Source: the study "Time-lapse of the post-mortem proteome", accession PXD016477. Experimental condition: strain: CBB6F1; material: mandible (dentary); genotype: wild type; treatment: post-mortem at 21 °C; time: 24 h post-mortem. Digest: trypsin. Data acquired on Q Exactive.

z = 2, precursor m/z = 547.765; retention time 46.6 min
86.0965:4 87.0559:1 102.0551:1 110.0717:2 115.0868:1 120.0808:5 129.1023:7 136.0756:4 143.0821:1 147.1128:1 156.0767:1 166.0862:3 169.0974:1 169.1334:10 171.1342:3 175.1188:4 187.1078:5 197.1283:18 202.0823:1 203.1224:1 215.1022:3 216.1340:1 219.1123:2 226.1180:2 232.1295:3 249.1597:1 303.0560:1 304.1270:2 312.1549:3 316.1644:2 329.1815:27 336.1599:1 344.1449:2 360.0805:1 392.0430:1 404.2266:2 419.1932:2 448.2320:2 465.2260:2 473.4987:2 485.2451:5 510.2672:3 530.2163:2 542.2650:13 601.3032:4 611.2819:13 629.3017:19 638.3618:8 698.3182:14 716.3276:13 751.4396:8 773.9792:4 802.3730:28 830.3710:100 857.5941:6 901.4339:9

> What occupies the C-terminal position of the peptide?
The residue is phenylalanine (F).

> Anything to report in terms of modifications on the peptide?
No reportable modification.

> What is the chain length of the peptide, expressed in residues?
Peptide length = 11 residues.

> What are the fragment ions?
N immonium (87.0559), E immonium (102.0551), F immonium (120.0808), y1 (166.0862), int(SN) (202.0823), b10^2 (465.2260), b5 (485.2451), b6 (542.2650), a7 (601.3032), b7-H2O (611.2819), b7 (629.3017), b8-H2O (698.3182), b8 (716.3276), a9 (802.3730), b9 (830.3710)

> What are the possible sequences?
RAGAEGSSNVF
Confidence: secure

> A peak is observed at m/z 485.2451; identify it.
m/z 485.2451 is assigned as b5, that is, the first 5 residues (RAGAE), charge 1+.

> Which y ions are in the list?
y1.